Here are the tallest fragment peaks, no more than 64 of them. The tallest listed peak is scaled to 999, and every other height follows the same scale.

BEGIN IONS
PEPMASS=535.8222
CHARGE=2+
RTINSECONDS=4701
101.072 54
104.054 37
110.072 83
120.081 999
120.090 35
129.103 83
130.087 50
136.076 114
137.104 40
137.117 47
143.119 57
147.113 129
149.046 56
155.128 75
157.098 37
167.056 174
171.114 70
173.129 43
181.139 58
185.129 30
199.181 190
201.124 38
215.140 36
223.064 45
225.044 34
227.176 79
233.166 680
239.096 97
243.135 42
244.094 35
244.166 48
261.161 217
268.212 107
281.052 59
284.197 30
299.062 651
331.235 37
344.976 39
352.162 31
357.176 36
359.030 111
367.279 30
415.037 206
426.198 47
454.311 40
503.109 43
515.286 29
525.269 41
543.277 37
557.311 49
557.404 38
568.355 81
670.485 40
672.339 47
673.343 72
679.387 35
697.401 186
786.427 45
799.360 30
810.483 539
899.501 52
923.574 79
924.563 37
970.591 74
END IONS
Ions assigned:
- 120.081: F immonium
- 137.117: y1-H2O+
- 155.128: y1+
- 199.181: internal LL-CO
- 215.140: internal LE-CO
- 227.176: internal LL
- 233.166: a2+
- 243.135: internal LE
- 244.094: internal EN
- 261.161: b2+
- 268.212: y2+
- 357.176: internal LEN
- 367.279: y3+
- 454.311: y4+
- 568.355: y5+
- 679.387: y6-H2O+
- 697.401: y6+
- 810.483: y7+
- 899.501: b8-NH3+
- 923.574: y8+
Peptide: FLLENSVLK[Label:13C(6)15N(2)]
Confidence in the match: firm
Modifications: a heavy SILAC label on K9; Elemental formula: C44[13C]6H83N9[15N]2O14; Precursor mass error: +3.3 ppm; Intensity explained: 53%; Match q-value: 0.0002; Source protein: Geranylgeranyl transferase type-2 subunit alpha (RABGGTA, Q92696); Precursor neutral mass: 1069.630 Da

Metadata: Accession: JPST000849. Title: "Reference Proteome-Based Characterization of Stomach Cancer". The sample analysed here came from Homo sapiens. Experimental condition: strain: SNU-16; material: cells; health: stomach cancer; fraction: fraction 6. For digestion, trypsin was used. Peptides were fragmented with HCD and the spectra were recorded on Q Exactive.